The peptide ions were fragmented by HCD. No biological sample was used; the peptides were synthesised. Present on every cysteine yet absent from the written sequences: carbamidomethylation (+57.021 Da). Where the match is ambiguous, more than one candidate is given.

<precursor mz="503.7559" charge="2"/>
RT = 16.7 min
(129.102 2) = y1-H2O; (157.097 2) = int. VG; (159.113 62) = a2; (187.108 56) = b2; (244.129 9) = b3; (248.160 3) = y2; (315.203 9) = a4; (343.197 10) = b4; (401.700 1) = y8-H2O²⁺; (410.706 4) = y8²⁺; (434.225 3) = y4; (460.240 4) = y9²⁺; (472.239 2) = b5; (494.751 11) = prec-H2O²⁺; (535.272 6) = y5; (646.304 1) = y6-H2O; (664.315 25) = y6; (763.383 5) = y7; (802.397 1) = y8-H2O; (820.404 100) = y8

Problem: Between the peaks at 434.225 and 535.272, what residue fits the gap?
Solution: That is a gap of 101.047, so it matches threonine (T) (residue mass 101.048).

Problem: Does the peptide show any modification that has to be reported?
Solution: No, nothing to report.

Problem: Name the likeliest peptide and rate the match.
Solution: SVGVETGETK
Confidence: secure